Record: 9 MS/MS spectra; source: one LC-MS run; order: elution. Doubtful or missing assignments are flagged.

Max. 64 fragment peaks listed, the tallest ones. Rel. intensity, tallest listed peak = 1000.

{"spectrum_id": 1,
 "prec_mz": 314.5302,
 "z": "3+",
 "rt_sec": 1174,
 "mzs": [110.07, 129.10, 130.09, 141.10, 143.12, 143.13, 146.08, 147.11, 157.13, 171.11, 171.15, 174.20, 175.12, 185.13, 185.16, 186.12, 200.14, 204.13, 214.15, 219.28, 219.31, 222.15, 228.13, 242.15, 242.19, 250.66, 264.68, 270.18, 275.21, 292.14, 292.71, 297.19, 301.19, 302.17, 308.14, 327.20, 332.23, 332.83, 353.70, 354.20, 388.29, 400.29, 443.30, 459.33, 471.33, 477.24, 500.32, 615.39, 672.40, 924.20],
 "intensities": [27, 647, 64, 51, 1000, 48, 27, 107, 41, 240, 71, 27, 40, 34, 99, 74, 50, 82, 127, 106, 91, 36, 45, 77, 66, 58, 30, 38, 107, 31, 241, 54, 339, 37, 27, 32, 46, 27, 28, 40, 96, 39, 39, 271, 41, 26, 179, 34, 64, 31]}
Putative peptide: VAVATPAK[+57.0215]K [likely, 70%]
Identified fragments:
- 147.11: y1
- 332.23: y2
- 500.32: y4
- 250.66: y4++
- 301.19: y5++
- 672.40: y6
- 171.11: b2
- 270.18: b3
- 129.10: y1-H2O
- 130.09: y1-NH3
- 242.15: y4-NH3++
- 143.12: a2
- 242.19: a3

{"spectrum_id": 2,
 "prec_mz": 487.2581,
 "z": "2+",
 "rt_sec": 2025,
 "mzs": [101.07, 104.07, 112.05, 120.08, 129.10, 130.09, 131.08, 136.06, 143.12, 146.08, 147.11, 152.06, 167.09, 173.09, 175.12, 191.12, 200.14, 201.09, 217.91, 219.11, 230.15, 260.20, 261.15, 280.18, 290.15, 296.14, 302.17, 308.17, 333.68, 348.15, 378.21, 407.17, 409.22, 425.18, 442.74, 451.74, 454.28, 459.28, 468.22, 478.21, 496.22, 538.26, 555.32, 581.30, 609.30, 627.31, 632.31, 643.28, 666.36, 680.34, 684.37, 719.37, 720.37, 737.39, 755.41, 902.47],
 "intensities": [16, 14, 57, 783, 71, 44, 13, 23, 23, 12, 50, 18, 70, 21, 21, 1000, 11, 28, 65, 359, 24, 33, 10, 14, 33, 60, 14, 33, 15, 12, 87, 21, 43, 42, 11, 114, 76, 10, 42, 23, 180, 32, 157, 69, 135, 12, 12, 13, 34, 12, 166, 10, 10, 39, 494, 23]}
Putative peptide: AFAETH[+57.0215]IK [very likely, 90%]
Identified fragments:
- 147.11: y1
- 260.20: y2
- 454.28: y3
- 555.32: y4
- 684.37: y5
- 755.41: y6
- 378.21: y6++
- 902.47: y7
- 451.74: y7++
- 219.11: b2
- 290.15: b3
- 129.10: y1-H2O
- 130.09: y1-NH3
- 666.36: y5-H2O
- 333.68: y5-H2O++
- 737.39: y6-H2O
- 442.74: y7-H2O++
- 191.12: a2
- 173.09: int(AE-CO)
- 201.09: int(AE)
- 280.18: int(H[+57.0215]I-CO)
- 296.14: int(TH[+57.0215])
- 308.17: int(H[+57.0215]I)
- 348.15: int(FAE)
- 407.17: int(ETH[+57.0215]-H2O)
- 409.22: int(TH[+57.0215]I)
- 425.18: int(ETH[+57.0215])
- 496.22: int(AETH[+57.0215])
- 538.26: int(ETH[+57.0215]I)
- 120.08: immonium F

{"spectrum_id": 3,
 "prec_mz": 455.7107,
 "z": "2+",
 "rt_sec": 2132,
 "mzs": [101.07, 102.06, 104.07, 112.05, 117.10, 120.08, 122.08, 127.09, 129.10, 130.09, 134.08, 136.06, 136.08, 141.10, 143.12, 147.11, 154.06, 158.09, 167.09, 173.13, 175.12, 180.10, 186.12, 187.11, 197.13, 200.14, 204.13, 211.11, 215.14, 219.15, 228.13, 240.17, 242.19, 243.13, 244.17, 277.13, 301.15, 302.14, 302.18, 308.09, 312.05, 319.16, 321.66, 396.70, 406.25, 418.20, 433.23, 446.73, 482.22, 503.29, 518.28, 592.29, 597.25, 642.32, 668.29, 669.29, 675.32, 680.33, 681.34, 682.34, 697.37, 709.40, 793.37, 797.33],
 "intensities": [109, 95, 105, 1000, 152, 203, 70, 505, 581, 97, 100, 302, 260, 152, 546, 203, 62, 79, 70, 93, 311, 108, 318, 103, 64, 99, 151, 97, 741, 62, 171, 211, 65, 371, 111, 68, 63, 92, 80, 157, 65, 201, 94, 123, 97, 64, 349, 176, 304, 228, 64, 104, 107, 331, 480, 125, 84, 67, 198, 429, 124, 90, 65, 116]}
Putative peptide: LEADYD[+57.0215]K [likely, 70%]
Identified fragments:
- 147.11: y1
- 319.16: y2
- 482.22: y3
- 597.25: y4
- 668.29: y5
- 797.33: y6
- 243.13: b2
- 129.10: y1-H2O
- 130.09: y1-NH3
- 301.15: y2-H2O
- 215.14: a2
- 102.06: immonium E
- 136.08: immonium Y

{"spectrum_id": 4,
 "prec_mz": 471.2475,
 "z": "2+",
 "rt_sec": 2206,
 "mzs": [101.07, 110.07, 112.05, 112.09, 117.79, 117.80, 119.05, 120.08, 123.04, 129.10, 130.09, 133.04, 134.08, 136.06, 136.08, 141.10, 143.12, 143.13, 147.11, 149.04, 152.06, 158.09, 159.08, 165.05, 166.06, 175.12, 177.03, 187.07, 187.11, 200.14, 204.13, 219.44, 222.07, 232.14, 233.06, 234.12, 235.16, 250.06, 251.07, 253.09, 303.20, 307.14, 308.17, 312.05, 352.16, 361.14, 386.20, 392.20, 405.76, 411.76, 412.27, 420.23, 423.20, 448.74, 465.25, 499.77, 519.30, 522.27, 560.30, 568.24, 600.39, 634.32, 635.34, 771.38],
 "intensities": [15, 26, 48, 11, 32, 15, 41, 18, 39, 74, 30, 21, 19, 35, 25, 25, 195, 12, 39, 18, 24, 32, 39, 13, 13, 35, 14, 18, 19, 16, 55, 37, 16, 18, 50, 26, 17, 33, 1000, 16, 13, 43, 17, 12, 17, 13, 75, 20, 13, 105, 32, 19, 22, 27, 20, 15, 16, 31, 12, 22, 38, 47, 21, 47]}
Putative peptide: [+57.0215]-IHDVLC[+57.0215]K [very likely, 90%]
Identified fragments:
- 147.11: y1
- 307.14: y2
- 420.23: y3
- 519.30: y4
- 634.32: y5
- 771.38: y6
- 386.20: y6++
- 308.17: b2
- 423.20: b3
- 522.27: b4
- 129.10: y1-H2O
- 130.09: y1-NH3
- 143.12: a1
- 352.16: int(HDV)
- 465.25: int(HDVL)
- 110.07: immonium H
- 133.04: immonium C(cam)

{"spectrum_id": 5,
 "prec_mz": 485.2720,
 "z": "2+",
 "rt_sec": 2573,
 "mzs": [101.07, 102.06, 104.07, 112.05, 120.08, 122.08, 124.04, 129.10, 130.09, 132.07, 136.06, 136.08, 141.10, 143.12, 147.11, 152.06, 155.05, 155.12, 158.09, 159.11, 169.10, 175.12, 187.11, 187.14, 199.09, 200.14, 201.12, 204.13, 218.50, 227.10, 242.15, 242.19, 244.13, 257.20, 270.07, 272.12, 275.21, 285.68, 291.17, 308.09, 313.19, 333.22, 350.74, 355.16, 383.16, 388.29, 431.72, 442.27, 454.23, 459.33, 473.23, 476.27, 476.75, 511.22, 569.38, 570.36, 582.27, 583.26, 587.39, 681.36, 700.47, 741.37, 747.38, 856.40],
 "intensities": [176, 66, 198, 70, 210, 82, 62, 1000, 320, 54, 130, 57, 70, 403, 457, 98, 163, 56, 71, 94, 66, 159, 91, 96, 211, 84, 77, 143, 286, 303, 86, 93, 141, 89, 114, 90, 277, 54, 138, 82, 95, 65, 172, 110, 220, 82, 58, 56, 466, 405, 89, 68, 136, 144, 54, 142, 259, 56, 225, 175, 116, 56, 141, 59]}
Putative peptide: GD[-18.0106]DLQAIKK [very likely, 85%]
Identified fragments:
- 147.11: y1
- 275.21: y2
- 388.29: y3
- 459.33: y4
- 587.39: y5
- 700.47: y6
- 350.74: y6++
- 155.05: b2
- 270.07: b3
- 383.16: b4
- 511.22: b5
- 129.10: y1-H2O
- 130.09: y1-NH3
- 257.20: y2-H2O
- 570.36: y5-NH3
- 285.68: y5-NH3++
- 355.16: a4
- 476.27: precursor-H2O++
- 313.19: int(LQA)
- 101.07: immonium Q

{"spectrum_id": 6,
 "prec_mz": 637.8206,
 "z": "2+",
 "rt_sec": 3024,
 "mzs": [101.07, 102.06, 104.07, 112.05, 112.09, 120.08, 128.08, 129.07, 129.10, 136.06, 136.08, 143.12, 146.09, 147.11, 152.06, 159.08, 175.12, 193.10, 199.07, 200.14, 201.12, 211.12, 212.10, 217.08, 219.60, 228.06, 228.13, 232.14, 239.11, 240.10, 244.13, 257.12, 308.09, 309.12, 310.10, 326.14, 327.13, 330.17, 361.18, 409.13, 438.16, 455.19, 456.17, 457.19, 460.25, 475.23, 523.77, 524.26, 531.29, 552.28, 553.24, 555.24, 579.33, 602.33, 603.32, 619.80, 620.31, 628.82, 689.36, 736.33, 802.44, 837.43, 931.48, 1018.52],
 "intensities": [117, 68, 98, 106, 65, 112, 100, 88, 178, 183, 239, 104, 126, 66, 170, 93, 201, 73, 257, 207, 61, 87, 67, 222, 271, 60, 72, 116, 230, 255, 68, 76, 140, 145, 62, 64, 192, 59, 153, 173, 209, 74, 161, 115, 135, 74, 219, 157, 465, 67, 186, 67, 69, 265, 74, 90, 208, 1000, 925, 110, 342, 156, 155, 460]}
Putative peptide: QQSEISAAVE[+57.0215]R [likely, 75%]
Identified fragments:
- 175.12: y1
- 361.18: y2
- 460.25: y3
- 531.29: y4
- 602.33: y5
- 689.36: y6
- 802.44: y7
- 931.48: y8
- 1018.52: y9
- 257.12: b2
- 239.11: b2-H2O
- 240.10: b2-NH3
- 326.14: b3-H2O
- 327.13: b3-NH3
- 455.19: b4-H2O
- 456.17: b4-NH3
- 101.07: a1
- 628.82: precursor-H2O++
- 159.08: int(SA)
- 199.07: int(SE-H2O)
- 201.12: int(IS)
- 217.08: int(SE)
- 102.06: immonium E
- 112.09: immonium R-NH3

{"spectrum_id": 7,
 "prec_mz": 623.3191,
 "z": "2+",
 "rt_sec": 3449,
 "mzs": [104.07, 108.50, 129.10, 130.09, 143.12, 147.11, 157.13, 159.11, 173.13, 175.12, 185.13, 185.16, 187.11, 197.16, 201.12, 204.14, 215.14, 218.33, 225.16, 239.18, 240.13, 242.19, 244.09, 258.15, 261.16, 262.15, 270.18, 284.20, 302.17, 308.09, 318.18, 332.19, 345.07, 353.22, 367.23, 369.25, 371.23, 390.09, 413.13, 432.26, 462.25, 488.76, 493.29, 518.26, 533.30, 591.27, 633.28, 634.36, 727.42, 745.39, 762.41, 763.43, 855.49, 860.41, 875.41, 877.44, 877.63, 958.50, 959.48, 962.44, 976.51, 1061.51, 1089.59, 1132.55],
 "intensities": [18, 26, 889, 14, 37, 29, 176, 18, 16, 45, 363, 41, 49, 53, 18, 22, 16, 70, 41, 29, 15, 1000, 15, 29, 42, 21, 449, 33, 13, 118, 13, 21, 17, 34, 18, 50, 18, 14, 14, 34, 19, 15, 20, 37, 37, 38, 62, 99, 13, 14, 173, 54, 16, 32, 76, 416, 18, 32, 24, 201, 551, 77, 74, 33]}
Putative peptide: IAVSIEDE[+57.0215]ANK [likely, 70%]
Identified fragments:
- 147.11: y1
- 261.16: y2
- 332.19: y3
- 518.26: y4
- 633.28: y5
- 875.41: y7
- 962.44: y8
- 1061.51: y9
- 1132.55: y10
- 185.13: b2
- 284.20: b3
- 371.23: b4
- 129.10: y1-H2O
- 130.09: y1-NH3
- 353.22: b4-H2O
- 157.13: a2

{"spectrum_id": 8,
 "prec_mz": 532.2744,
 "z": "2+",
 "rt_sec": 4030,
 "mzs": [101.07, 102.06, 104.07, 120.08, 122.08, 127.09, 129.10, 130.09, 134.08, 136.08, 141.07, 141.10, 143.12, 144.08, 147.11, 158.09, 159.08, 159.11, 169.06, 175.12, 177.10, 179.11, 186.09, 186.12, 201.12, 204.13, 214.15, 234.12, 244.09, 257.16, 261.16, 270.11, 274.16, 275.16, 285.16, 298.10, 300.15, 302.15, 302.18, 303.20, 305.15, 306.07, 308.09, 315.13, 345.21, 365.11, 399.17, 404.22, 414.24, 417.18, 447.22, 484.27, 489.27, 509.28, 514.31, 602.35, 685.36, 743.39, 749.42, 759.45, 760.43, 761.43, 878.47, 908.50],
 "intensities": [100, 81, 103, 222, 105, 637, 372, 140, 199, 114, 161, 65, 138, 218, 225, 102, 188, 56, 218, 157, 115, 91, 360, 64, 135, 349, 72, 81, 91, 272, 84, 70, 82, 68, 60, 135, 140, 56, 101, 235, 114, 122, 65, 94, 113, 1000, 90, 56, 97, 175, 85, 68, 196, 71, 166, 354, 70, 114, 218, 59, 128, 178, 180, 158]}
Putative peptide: ANEFLE[+57.0215]VGK [very likely, 90%]
Identified fragments:
- 147.11: y1
- 204.13: y2
- 303.20: y3
- 489.27: y4
- 602.35: y5
- 749.42: y6
- 878.47: y7
- 186.09: b2
- 315.13: b3
- 129.10: y1-H2O
- 130.09: y1-NH3
- 186.12: y2-H2O
- 169.06: b2-NH3
- 298.10: b3-NH3
- 158.09: a2
- 447.22: int(FLE[+57.0215])
- 102.06: immonium E
- 120.08: immonium F

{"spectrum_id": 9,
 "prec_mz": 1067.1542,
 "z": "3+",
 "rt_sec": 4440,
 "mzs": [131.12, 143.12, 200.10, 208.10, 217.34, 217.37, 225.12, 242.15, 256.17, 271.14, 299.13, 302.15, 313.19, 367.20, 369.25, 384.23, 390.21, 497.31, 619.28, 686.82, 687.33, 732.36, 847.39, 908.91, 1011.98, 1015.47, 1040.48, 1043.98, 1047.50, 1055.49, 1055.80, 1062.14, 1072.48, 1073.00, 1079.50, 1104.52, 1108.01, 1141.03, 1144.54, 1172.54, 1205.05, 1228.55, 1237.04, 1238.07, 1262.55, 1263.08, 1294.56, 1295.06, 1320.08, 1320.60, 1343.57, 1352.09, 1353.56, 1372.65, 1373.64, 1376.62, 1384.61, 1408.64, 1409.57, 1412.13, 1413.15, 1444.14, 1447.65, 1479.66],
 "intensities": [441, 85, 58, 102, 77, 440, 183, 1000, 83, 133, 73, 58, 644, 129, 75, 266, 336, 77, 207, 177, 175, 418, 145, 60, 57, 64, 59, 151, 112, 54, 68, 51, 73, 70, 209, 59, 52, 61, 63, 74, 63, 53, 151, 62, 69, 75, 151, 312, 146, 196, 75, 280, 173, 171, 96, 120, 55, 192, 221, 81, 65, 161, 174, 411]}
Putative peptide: LQAALDDEE[+57.0215]AGGRPAM[+15.9949]EPGNGSLDLGGDSAGR [toss-up, 55%] / LQAALDDE[+57.0215]EAGGRPAM[+15.9949]EPGNGSLDLGGDSAGR [long shot, 10%] / LQAALDDEEAGGRPAM[+15.9949]E[+57.0215]PGNGSLDLGGDSAGR [long shot, 5%]
The doubt is over which residue is modified.
Identified fragments, taking the likeliest candidate:
- 390.21: y4
- 619.28: y7
- 732.36: y8
- 847.39: y9
- 1047.50: y11
- 1104.52: y12
- 1372.65: y15
- 686.82: y15++
- 908.91: y19++
- 1015.47: y21++
- 1043.98: y22++
- 1079.50: y23++
- 1172.54: y24++
- 1237.04: y25++
- 1294.56: y26++
- 1352.09: y27++
- 1408.64: y28++
- 1444.14: y29++
- 1479.66: y30++
- 242.15: b2
- 313.19: b3
- 384.23: b4
- 497.31: b5
- 1011.98: y22-CH4SO++
- 1205.05: y25-CH4SO++
- 1228.55: y25-NH3++
- 1320.08: y27-CH4SO++
- 1343.57: y27-NH3++
- 1376.62: y28-CH4SO++
- 1447.65: y30-CH4SO++
- 225.12: b2-NH3
- 367.20: b4-NH3
- 200.10: int(QA)
- 256.17: int(AAL)
- 271.14: int(QAA)
- 1295.06: y26++ 13C

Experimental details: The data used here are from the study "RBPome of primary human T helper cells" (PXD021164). Derived from Homo sapiens. The study maps RNA-binding proteins (the RBPome) of primary T helper cells by UV crosslinking followed by oligo-dT RNA interactome capture and orthogonal organic phase separation. This human RNA interactome capture subset compares UV-crosslinked with non-crosslinked CD4+ T cell blasts cultured under TH0 conditions from separate donors, plus one induced regulatory T cell sample. Experimental condition: material: CD4+ T helper cells (TH0 culture); treatment: UV crosslinking; extract: oligo-dT RNA interactome capture eluate, RNase treated. Protease: trypsin. The peptide ions were fragmented by HCD; the mass spectrometer was Q Exactive HF.